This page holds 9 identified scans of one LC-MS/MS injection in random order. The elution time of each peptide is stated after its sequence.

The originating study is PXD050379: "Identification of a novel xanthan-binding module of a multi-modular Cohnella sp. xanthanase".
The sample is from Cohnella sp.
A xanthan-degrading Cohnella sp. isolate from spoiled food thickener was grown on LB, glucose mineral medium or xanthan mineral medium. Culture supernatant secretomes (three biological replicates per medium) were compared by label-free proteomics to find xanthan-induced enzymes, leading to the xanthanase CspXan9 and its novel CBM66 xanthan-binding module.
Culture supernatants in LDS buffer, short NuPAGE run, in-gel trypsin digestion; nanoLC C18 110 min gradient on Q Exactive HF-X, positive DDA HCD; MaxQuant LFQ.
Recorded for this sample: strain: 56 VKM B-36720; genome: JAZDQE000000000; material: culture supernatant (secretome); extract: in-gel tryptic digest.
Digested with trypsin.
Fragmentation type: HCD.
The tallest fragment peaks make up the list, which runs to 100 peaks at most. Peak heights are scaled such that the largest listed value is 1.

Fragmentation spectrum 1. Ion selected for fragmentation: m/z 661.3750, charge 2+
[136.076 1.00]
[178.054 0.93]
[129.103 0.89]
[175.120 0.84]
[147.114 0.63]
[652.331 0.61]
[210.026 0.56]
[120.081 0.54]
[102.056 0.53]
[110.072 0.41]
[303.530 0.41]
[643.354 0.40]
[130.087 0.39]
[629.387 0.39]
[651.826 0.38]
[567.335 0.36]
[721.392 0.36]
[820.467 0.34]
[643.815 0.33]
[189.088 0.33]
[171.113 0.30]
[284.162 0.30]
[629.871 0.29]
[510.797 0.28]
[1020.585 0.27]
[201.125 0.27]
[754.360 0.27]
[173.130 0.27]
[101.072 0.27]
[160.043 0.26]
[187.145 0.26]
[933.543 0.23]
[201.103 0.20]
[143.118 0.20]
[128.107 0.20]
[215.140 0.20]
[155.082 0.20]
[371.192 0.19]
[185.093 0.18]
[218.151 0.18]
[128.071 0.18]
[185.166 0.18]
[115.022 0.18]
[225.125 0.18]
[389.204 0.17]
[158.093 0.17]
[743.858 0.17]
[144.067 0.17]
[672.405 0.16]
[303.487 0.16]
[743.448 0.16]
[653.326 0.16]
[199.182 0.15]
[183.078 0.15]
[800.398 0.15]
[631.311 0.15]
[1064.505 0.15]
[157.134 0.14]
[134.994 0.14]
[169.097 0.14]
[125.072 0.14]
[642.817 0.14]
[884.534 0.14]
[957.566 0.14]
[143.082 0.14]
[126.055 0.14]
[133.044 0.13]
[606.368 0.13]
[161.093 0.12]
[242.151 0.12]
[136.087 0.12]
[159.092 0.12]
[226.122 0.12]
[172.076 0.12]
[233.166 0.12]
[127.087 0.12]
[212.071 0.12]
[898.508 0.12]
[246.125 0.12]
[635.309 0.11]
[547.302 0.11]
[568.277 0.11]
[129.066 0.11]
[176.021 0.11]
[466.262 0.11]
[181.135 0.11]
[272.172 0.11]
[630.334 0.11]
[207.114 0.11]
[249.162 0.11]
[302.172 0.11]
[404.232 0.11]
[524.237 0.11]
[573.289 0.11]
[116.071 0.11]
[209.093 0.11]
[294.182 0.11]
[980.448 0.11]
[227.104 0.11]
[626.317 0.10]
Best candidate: TSLSLVDKIM[Oxidation]AK
Probability correct: 0.99
Peak annotations: [(147.114, "y1+"), (218.151, "y2+"), (606.368, "y5+"), (721.392, "y6+"), (820.467, "y7+"), (933.543, "y8+"), (1020.585, "y9+"), (510.797, "y9++"), (567.335, "y10++"), (189.088, "b2+"), (302.172, "b3+"), (389.204, "b4+"), (957.566, "b9+"), (129.103, "y1-H2O+"), (130.087, "y1-NH3+"), (201.125, "y2-NH3+"), (284.162, "b3-H2O+"), (371.192, "b4-H2O+"), (161.093, "a2+")]
tR = 44.5 min

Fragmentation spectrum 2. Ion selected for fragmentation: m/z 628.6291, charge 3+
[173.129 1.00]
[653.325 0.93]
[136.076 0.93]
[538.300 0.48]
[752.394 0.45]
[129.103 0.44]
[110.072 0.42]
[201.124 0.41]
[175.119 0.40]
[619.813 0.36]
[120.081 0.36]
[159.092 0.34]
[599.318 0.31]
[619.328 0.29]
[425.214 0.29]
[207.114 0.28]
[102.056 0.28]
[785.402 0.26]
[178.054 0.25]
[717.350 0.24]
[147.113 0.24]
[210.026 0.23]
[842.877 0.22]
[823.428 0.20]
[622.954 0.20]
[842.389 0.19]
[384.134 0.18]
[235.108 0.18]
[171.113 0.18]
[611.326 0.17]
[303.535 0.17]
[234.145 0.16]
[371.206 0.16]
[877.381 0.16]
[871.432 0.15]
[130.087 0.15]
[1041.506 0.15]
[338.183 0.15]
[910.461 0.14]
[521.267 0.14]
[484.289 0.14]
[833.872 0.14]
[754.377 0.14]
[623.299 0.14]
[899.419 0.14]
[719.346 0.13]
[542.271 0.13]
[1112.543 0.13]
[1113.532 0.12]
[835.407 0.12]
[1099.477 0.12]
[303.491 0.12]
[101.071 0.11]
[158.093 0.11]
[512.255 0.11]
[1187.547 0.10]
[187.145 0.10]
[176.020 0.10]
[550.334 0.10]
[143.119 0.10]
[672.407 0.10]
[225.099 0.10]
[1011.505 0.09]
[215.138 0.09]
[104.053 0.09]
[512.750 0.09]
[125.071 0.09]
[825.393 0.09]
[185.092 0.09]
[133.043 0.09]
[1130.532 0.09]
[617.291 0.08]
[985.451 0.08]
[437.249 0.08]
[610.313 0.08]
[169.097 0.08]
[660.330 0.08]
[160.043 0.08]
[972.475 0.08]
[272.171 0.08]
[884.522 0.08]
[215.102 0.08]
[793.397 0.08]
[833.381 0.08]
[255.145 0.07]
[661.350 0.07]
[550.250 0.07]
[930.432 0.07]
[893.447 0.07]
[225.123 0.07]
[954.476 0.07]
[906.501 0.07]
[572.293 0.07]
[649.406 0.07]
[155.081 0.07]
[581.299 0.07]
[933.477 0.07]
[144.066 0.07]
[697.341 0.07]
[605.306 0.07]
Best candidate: SLMDHLGSGSNWDLHSK
Probability correct: 0.99
Peak annotations: [(147.113, "y1+"), (234.145, "y2+"), (371.206, "y3+"), (484.289, "y4+"), (599.318, "y5+"), (785.402, "y6+"), (1130.532, "y10+"), (1187.547, "y11+"), (719.346, "y13++"), (842.389, "y15++"), (201.124, "b2+"), (697.341, "b6+"), (985.451, "b10+"), (1099.477, "b11+"), (550.250, "b11++"), (129.103, "y1-H2O+"), (130.087, "y1-NH3+"), (581.299, "y5-H2O+"), (833.381, "y15-H2O++"), (833.872, "y15-NH3++"), (173.129, "a2+"), (622.954, "precursor-NH3+++"), (338.183, "internal LHS"), (384.134, "internal MDH"), (104.053, "Imm-M"), (110.072, "Imm-H"), (159.092, "Imm-W")]
tR = 46.6 min

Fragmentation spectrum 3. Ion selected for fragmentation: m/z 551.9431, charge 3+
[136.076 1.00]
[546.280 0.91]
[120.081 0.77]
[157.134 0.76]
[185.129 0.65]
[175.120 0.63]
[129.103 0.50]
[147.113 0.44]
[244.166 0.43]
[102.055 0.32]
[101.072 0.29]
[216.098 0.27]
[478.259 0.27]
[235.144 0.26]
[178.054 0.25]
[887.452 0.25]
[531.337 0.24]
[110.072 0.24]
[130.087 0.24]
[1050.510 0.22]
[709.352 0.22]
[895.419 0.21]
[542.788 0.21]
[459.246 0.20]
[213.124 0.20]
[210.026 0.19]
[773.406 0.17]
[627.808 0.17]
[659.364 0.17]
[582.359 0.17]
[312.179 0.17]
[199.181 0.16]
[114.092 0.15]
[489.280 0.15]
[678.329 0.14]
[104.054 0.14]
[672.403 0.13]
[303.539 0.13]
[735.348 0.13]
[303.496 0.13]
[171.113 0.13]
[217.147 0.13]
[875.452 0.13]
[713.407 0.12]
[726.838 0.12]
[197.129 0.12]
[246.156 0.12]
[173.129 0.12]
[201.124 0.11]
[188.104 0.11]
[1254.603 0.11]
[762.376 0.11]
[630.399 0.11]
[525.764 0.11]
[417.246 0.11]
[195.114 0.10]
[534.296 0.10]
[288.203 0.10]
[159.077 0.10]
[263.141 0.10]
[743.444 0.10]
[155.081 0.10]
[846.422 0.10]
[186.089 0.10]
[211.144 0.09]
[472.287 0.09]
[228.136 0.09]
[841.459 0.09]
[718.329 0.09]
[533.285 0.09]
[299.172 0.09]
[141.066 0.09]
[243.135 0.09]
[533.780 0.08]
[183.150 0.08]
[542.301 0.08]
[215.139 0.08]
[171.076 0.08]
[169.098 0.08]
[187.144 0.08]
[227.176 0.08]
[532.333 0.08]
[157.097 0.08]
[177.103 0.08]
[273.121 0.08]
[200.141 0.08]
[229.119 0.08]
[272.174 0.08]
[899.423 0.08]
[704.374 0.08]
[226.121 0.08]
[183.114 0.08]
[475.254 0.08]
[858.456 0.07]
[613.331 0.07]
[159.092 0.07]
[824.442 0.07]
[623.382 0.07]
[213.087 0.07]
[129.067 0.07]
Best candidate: LANTGFYNNLSFHR
Probability correct: 0.99
Peak annotations: [(175.120, "y1+"), (312.179, "y2+"), (459.246, "y3+"), (546.280, "y4+"), (659.364, "y5+"), (773.406, "y6+"), (887.452, "y7+"), (1050.510, "y8+"), (525.764, "y8++"), (1254.603, "y10+"), (627.808, "y10++"), (678.329, "y11++"), (735.348, "y12++"), (185.129, "b2+"), (299.172, "b3+"), (726.838, "y12-NH3++"), (157.134, "a2+"), (273.121, "internal NTG"), (110.072, "Imm-H"), (120.081, "Imm-F"), (136.076, "Imm-Y")]
tR = 47.0 min

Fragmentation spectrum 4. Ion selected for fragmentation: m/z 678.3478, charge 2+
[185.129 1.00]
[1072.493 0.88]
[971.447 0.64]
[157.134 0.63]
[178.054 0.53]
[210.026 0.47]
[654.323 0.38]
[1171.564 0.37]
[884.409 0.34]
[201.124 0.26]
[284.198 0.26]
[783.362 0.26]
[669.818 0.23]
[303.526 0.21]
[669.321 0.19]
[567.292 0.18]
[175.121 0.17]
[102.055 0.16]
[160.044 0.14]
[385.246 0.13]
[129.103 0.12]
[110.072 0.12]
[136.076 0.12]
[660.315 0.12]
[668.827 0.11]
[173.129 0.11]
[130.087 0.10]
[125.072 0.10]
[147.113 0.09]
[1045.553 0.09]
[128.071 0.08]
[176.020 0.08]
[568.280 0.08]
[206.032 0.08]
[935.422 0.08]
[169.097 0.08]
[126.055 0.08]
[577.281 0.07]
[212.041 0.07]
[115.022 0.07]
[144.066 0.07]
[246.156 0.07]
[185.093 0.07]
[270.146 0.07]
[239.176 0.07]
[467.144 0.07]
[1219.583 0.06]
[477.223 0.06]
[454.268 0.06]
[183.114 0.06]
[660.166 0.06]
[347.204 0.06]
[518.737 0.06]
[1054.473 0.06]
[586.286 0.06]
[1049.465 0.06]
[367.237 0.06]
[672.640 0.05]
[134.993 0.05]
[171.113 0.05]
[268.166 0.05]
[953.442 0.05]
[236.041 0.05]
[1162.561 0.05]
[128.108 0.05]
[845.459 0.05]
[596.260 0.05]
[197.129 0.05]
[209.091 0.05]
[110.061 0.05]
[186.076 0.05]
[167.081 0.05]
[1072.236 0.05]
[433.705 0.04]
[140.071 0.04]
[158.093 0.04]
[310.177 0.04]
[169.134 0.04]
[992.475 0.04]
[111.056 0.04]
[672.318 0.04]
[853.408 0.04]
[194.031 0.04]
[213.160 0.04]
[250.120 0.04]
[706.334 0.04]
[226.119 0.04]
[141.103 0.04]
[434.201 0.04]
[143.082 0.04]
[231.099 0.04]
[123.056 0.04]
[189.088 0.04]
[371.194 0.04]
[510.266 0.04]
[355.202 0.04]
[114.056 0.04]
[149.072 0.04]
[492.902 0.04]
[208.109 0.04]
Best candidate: AIVTSTESGYTAR
Probability correct: 0.99
Peak annotations: [(175.121, "y1+"), (246.156, "y2+"), (347.204, "y3+"), (510.266, "y4+"), (567.292, "y5+"), (654.323, "y6+"), (783.362, "y7+"), (884.409, "y8+"), (971.447, "y9+"), (1072.493, "y10+"), (1171.564, "y11+"), (586.286, "y11++"), (185.129, "b2+"), (284.198, "b3+"), (385.246, "b4+"), (158.093, "y1-NH3+"), (433.705, "y8-H2O++"), (434.201, "y8-NH3++"), (953.442, "y9-H2O+"), (477.223, "y9-H2O++"), (1054.473, "y10-H2O+"), (577.281, "y11-H2O++"), (367.237, "b4-H2O+"), (454.268, "b5-H2O+"), (157.134, "a2+"), (173.129, "internal VT-CO"), (183.114, "internal VT-H2O"), (189.088, "internal TS"), (201.124, "internal VT"), (213.160, "internal IV"), (231.099, "internal TE"), (102.055, "Imm-E"), (136.076, "Imm-Y")]
tR = 34.2 min

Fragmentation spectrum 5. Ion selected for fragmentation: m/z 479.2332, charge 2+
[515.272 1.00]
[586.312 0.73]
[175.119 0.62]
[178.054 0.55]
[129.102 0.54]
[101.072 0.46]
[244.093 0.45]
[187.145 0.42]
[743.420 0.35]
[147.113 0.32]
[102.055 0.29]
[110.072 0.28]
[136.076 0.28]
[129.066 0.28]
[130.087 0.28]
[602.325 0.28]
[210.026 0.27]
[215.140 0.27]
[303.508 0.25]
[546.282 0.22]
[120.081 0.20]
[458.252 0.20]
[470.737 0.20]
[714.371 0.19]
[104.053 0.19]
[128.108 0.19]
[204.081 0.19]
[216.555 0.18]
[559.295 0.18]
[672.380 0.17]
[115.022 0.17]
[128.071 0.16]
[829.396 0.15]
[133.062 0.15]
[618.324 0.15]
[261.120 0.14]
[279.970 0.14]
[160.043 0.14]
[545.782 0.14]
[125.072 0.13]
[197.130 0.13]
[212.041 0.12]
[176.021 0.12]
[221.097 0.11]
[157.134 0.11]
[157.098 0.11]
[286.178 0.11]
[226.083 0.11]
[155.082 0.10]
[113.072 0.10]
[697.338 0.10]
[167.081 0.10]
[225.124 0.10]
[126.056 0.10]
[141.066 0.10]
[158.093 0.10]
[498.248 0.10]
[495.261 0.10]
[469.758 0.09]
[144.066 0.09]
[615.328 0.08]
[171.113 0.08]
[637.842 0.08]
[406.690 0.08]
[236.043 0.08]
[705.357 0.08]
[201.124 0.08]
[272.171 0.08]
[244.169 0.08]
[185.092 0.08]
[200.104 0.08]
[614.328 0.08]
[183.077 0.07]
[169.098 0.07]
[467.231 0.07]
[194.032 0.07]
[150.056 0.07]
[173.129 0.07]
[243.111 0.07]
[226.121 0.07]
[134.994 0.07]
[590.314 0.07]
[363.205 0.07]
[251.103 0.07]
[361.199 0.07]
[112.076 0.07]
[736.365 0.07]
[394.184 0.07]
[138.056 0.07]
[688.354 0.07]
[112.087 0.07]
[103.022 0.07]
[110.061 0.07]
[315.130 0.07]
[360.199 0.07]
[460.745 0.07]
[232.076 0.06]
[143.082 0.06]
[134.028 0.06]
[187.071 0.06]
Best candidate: GADQAGPWR
Probability correct: 0.99
Peak annotations: [(175.119, "y1+"), (361.199, "y2+"), (458.252, "y3+"), (515.272, "y4+"), (586.312, "y5+"), (714.371, "y6+"), (829.396, "y7+"), (129.066, "b2+"), (244.093, "b3+"), (158.093, "y1-NH3+"), (498.248, "y4-NH3+"), (697.338, "y6-NH3+"), (406.690, "y7-NH3++"), (226.083, "b3-H2O+"), (101.072, "a2+"), (226.121, "internal AGP"), (315.130, "internal ADQ"), (112.087, "Imm-R-NH3")]
tR = 32.6 min

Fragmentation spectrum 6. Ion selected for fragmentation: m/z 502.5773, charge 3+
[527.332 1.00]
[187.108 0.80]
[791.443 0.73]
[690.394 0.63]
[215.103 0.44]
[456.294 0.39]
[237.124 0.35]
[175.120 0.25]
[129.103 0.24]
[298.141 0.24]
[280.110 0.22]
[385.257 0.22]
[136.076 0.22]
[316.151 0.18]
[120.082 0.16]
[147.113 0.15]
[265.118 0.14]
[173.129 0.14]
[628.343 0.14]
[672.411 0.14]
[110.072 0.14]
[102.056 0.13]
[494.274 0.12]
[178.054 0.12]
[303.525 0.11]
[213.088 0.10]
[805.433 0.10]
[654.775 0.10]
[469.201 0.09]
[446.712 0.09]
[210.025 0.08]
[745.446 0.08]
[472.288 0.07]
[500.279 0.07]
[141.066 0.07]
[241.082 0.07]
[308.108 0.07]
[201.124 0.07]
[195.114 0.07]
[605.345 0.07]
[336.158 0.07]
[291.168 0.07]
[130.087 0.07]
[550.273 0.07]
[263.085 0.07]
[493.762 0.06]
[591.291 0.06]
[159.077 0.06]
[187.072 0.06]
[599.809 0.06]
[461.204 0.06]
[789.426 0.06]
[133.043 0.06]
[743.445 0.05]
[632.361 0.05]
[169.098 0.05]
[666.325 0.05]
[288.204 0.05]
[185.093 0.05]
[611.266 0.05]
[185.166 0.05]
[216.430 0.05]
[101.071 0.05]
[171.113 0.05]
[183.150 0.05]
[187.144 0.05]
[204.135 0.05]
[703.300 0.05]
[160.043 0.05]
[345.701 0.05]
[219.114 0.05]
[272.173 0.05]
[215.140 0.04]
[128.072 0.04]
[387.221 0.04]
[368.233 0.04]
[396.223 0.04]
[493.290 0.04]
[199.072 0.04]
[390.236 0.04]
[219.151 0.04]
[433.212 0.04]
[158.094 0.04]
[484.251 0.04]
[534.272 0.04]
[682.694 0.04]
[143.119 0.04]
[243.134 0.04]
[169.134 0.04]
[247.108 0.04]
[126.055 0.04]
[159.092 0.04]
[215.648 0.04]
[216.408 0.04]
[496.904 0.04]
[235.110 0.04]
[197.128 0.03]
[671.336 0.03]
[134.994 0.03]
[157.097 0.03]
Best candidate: C[Carbamidomethyl]FVDENITHVSGK
Probability correct: 0.99
Peak annotations: [(147.113, "y1+"), (204.135, "y2+"), (291.168, "y3+"), (390.236, "y4+"), (628.343, "y6+"), (550.273, "y10++"), (599.809, "y11++"), (308.108, "b2+"), (129.103, "y1-H2O+"), (130.087, "y1-NH3+"), (187.108, "y2-NH3+"), (484.251, "y9-NH3++"), (591.291, "y11-NH3++"), (133.043, "a1+"), (280.110, "a2+"), (496.904, "precursor-NH3+++"), (102.056, "Imm-E"), (110.072, "Imm-H"), (120.082, "Imm-F")]
tR = 40.5 min

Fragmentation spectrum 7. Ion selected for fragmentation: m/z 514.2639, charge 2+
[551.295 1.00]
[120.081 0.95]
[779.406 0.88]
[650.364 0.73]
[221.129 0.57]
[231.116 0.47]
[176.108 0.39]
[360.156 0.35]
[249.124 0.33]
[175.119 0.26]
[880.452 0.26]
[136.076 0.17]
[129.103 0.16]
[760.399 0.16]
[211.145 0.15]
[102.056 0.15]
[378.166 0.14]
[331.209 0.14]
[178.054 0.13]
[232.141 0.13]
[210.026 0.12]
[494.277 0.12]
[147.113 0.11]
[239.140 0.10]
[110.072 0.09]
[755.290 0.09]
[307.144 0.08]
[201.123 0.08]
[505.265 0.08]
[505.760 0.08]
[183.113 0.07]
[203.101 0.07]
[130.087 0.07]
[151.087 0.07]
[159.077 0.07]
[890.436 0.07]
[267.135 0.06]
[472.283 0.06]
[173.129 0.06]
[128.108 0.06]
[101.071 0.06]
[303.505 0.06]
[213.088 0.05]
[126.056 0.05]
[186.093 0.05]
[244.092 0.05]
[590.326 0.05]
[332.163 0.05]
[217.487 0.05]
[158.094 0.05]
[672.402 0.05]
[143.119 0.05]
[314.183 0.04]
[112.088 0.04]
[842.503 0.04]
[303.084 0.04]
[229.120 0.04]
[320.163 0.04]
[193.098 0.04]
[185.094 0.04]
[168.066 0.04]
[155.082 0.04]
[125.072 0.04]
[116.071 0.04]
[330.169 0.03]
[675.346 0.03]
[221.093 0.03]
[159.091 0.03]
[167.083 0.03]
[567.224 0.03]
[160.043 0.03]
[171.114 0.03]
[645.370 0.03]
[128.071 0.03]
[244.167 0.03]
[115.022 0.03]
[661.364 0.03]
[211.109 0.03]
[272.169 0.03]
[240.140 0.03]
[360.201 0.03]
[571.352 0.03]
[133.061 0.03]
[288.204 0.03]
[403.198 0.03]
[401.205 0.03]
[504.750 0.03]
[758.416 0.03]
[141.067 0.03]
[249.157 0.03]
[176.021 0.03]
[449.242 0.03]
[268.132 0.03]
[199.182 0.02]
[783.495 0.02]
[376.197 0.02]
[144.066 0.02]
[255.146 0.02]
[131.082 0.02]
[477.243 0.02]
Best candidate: FTEVGYVGR
Probability correct: 0.99
Peak annotations: [(175.119, "y1+"), (232.141, "y2+"), (331.209, "y3+"), (494.277, "y4+"), (551.295, "y5+"), (650.364, "y6+"), (779.406, "y7+"), (880.452, "y8+"), (249.124, "b2+"), (378.166, "b3+"), (158.094, "y1-NH3+"), (314.183, "y3-NH3+"), (231.116, "b2-H2O+"), (360.156, "b3-H2O+"), (221.129, "a2+"), (505.265, "precursor-H2O++"), (193.098, "internal GY-CO"), (201.123, "internal EV-CO"), (211.109, "internal EV-H2O"), (221.093, "internal GY"), (229.120, "internal EV"), (320.163, "internal VGY"), (330.169, "internal TEV"), (102.056, "Imm-E"), (112.088, "Imm-R-NH3"), (120.081, "Imm-F"), (136.076, "Imm-Y")]
tR = 38.8 min

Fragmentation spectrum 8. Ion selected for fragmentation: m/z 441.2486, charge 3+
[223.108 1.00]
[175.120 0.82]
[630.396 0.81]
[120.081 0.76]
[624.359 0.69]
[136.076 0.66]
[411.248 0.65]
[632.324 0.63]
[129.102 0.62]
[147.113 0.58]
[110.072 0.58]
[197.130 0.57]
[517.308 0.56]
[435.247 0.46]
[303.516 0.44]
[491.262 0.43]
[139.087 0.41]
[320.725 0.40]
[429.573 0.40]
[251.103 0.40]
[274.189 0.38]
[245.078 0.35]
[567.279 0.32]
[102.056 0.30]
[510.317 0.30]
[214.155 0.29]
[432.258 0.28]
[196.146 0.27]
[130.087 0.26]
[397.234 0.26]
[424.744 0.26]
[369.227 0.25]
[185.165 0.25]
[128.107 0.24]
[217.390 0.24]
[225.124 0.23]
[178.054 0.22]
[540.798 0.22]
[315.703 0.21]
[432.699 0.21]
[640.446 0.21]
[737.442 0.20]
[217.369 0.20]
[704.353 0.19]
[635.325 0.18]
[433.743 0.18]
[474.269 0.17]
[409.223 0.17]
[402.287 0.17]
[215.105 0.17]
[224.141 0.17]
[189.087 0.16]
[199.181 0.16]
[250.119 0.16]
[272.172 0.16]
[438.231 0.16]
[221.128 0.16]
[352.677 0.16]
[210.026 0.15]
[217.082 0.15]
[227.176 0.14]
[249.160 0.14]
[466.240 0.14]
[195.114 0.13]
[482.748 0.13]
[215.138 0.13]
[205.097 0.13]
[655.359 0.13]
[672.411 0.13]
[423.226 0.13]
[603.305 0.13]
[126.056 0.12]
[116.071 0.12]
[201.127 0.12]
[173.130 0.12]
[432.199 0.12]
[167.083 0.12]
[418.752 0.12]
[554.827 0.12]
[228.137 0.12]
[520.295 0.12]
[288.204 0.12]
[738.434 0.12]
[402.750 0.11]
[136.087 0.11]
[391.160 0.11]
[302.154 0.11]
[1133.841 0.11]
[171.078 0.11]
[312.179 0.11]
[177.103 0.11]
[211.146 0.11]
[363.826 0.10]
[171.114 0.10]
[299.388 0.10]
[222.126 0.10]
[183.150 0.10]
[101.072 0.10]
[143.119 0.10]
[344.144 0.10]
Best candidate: QLVDELNVHVR
Probability correct: 0.99
Peak annotations: [(175.120, "y1+"), (274.189, "y2+"), (411.248, "y3+"), (510.317, "y4+"), (624.359, "y5+"), (737.442, "y6+"), (369.227, "y6++"), (433.743, "y7++"), (491.262, "y8++"), (540.798, "y9++"), (424.744, "y7-H2O++"), (482.748, "y8-NH3++"), (224.141, "b2-H2O+"), (225.124, "b2-NH3+"), (567.279, "b5-H2O+"), (101.072, "a1+"), (214.155, "a2+"), (435.247, "precursor-H2O+++"), (102.056, "Imm-E"), (110.072, "Imm-H")]
tR = 45.3 min

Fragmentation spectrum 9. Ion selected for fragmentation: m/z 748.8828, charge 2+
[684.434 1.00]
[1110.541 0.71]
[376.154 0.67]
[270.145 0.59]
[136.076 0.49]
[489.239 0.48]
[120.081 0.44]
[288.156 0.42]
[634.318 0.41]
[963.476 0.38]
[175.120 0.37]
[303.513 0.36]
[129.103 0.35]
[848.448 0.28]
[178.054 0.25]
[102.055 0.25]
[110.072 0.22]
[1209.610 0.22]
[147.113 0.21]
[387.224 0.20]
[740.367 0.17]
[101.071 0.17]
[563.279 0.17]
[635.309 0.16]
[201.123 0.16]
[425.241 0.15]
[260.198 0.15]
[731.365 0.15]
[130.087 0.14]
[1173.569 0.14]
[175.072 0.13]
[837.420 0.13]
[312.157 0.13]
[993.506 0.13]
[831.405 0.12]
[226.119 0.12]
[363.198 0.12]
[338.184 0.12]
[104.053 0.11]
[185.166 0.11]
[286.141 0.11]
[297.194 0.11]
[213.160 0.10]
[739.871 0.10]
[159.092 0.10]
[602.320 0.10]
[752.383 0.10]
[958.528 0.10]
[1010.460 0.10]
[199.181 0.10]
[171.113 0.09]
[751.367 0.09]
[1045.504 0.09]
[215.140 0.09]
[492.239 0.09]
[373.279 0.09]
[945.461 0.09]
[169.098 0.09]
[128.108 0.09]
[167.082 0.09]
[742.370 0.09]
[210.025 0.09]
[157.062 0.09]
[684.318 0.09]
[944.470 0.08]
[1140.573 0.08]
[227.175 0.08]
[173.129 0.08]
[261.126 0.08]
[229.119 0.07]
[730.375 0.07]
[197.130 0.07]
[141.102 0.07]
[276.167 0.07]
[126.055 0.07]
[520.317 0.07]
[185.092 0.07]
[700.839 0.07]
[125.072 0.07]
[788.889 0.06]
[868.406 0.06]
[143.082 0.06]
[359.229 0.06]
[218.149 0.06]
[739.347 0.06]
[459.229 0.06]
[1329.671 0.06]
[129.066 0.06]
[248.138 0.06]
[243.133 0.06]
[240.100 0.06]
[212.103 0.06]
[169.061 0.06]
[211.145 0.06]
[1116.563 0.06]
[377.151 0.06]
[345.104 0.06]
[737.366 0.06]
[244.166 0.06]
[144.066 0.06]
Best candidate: SSIVFDTIAAESTR
Probability correct: 0.99
Peak annotations: [(175.120, "y1+"), (276.167, "y2+"), (363.198, "y3+"), (492.239, "y4+"), (563.279, "y5+"), (634.318, "y6+"), (848.448, "y8+"), (963.476, "y9+"), (1110.541, "y10+"), (1209.610, "y11+"), (175.072, "b2+"), (288.156, "b3+"), (387.224, "b4+"), (730.375, "y7-NH3+"), (945.461, "y9-H2O+"), (157.062, "b2-H2O+"), (270.145, "b3-H2O+"), (1116.563, "b11-H2O+"), (359.229, "a4+"), (739.871, "precursor-H2O++"), (740.367, "precursor-NH3++"), (102.055, "Imm-E"), (120.081, "Imm-F")]
tR = 53.4 min